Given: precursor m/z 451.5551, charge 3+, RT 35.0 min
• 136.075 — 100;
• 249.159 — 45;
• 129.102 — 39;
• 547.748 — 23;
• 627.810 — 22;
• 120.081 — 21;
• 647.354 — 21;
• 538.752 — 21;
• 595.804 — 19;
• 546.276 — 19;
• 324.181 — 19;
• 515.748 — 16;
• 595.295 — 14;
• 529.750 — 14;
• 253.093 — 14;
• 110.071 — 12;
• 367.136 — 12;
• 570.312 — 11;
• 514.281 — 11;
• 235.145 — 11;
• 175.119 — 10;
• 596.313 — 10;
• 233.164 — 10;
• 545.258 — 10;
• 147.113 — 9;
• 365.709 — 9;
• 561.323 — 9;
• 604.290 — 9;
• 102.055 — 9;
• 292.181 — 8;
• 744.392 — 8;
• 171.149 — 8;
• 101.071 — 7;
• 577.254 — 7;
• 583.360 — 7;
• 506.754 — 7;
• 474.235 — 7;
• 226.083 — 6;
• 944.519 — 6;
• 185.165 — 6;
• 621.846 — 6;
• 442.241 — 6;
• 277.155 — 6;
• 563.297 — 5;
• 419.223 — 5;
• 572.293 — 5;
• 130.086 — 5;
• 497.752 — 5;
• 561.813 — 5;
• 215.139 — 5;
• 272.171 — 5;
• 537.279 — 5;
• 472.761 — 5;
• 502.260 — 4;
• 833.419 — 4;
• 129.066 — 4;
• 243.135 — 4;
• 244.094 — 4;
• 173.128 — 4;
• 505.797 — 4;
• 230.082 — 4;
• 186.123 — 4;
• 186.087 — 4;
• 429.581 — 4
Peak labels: 101.071 = imm. Q, 102.055 = imm. E, 129.102 = y1-H2O, 130.086 = y1-NH3, 136.075 = imm. Y, 147.113 = y1, 249.159 = a2, 277.155 = b2, 292.181 = y5-CH4SO^2, 324.181 = y5^2, 474.235 = y8^2, 506.754 = y9-CH4SO^2, 529.750 = y9-H2O^2, 538.752 = y9^2, 563.297 = y10-CH4SO^2, 583.360 = y5-CH4SO, 595.295 = y10^2, 647.354 = y5, 833.419 = y7
Putative peptide: YIENADPM(ox)KQK (confidence 0.99)
PTMs: oxidation on M8
Elemental formula: C58H93N15O20S
Mass error: -0.5 ppm
Explained intensity: 47%
Bonds covered: 6 of 10
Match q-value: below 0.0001

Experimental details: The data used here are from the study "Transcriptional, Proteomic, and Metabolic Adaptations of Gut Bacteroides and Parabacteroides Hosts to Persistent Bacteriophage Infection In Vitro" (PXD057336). Protease: trypsin. Precursors were fragmented using HCD; instrument: Orbitrap Exploris 480.